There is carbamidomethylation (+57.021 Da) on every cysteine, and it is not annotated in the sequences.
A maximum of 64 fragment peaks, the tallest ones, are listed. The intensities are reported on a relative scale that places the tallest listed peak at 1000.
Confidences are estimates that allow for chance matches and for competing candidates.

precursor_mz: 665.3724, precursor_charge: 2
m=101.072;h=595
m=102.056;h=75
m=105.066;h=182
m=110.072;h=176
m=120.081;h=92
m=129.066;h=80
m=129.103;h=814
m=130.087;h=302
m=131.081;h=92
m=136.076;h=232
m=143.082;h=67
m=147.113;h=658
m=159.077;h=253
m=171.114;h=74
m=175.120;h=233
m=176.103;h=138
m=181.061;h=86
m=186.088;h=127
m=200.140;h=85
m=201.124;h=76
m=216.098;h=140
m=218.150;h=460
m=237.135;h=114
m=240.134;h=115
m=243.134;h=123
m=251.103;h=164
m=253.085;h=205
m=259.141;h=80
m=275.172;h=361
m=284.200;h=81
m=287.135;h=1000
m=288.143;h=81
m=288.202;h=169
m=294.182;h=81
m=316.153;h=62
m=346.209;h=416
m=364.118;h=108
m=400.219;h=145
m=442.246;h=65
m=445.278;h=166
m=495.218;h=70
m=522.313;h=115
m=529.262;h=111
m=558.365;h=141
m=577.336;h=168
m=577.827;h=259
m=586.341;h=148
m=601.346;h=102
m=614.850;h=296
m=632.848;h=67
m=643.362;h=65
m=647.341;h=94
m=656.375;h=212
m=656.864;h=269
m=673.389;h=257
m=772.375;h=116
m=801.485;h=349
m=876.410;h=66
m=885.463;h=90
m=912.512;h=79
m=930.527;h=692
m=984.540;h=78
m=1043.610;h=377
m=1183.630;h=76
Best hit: TGQIEKDIVAGAK, probability 99%
Calculated monoisotopic mass: 1328.7300 Da | Precursor mass error: +0.2 ppm | Share of listed intensity explained: 74% | Bonds covered: 12 of 12 | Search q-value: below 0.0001 | Measured neutral mass: 1328.730 Da
Assignments:
147.11	y1
218.15	y2
275.17	y3
346.21	y4
445.28	y5
558.37	y6
673.39	y7
801.49	y8
930.53	y9
1043.61	y10
522.31	y10²⁺
586.34	y11²⁺
614.85	y12²⁺
159.08	b2
287.14	b3
400.22	b4
529.26	b5
885.46	b8
984.54	b9
1183.63	b12
129.10	y1-H2O
130.09	y1-NH3
200.14	y2-H2O
201.12	y2-NH3
912.51	y9-H2O
577.34	y11-H2O²⁺
577.83	y11-NH3²⁺
131.08	a2
259.14	a3
656.86	prec-NH3²⁺
129.07	AG internal
171.11	VA internal
186.09	GQ internal
243.13	IE internal
284.20	IVA internal
101.07	imm. Q
102.06	imm. E

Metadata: Origin (species): Ectocarpus siliculosus. Experimental condition: strain: Ec32; material: histones from isolated nuclei; extract: acid-extracted histones, SDS-PAGE gel band, protease digest. Enzyme used for proteolysis: trypsin. These are HCD spectra acquired on Q Exactive HF-X.